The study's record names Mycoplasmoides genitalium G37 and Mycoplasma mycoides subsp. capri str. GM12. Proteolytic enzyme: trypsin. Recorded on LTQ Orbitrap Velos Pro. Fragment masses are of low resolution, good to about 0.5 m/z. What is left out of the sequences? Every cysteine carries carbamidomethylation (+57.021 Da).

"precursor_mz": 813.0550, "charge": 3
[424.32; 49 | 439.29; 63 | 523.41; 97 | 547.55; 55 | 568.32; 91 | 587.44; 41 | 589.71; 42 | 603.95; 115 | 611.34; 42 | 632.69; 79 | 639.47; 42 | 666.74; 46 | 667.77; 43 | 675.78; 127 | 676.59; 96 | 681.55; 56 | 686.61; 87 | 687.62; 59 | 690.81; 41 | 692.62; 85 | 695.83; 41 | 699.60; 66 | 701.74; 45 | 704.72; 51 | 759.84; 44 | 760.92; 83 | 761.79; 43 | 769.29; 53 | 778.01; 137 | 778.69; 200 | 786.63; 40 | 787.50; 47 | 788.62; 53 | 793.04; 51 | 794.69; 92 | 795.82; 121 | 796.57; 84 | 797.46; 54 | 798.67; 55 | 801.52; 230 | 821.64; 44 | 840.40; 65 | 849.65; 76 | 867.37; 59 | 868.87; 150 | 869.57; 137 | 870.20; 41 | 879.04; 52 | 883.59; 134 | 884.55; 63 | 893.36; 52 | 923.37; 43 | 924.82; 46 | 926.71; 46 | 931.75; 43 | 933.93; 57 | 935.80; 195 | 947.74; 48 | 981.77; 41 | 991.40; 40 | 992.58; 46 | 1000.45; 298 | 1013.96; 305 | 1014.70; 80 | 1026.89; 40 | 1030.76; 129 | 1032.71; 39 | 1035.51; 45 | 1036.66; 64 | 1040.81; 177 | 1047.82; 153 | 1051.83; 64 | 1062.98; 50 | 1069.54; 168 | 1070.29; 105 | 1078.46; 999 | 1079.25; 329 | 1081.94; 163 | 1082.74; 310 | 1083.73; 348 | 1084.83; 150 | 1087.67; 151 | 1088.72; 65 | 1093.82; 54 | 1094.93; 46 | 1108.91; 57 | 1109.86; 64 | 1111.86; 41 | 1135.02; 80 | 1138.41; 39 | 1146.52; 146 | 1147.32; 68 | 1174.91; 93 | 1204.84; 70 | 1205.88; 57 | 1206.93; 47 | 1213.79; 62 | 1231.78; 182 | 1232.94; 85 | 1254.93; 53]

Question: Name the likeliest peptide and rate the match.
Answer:
1. NHEVLVESGAGLGSGFSDLEYEK | confident, 99%

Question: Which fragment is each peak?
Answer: 439.29 = y3, 568.32 = y4, 681.55 = y5, 883.59 = y7, 1030.76 = y8, 1087.67 = y9, 1174.91 = y10, 1231.78 = y11, 692.62 = b6, 1036.66 = b10, 603.95 = b12^2, 778.01 = b16^2, 935.80 = b19^2, 1000.45 = b20^2, 1081.94 = b21^2, 1146.52 = b22^2, 884.55 = y7+i, 1088.72 = y9+i, 1232.94 = y11+i

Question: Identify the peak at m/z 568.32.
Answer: At m/z 568.32: y4, corresponding to the last 4 residues (EYEK), charge 1+.

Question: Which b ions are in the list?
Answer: b6, b10, b12, b16, b19, b20, b21 and b22.

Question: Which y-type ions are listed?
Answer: y3, y4, y5, y7, y8, y9, y10 and y11.